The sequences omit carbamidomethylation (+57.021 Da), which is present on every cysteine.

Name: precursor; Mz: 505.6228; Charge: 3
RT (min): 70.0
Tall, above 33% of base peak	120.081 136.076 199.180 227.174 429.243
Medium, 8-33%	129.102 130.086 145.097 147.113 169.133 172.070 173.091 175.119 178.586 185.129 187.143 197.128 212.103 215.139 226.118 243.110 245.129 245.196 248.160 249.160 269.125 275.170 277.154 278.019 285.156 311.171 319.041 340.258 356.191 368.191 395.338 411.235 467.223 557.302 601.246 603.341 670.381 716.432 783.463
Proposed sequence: TAVGQTIQIGNAITK, probability 90%
Mods: none; Precursor error: +0.1 ppm; Intensity explained: 19%; Backbone bonds with an ion: 5 of 14; From protein: Cell division protein FtsZ (ftsZ, B4F106); Location: 52-66; Species: Proteus mirabilis; Order not shown by the fragments: T1-A2, V3-Q8, G10-I13
Fragment ions: [(129.10, "y1-H2O"), (130.09, "y1-NH3"), (145.10, "a2"), (147.11, "y1"), (173.09, "b2"), (248.16, "y2"), (311.17, "b4-H2O"), (603.34, "y6"), (716.43, "y7")]
Probably mixed in: IILLGAPGAGK, charge 2, m/z 505.32; its peaks: b2 227.17, y3 275.17, b3 340.26, y5 429.24, y7 557.30, y8 670.38

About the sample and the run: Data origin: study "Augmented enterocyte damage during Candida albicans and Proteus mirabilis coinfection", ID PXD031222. Organisms in this study: Candida albicans and Proteus mirabilis HI4320. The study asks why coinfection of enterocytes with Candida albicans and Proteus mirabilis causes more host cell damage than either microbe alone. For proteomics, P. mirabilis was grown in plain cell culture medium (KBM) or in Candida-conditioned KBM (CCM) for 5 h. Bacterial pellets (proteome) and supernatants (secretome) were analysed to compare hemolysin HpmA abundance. The sample: strain: HI4320; medium: KBM cell culture medium; treatment: none (unconditioned medium); time: 5 h. Proteins were cut into peptides with trypsin. MS used: Q Exactive HF.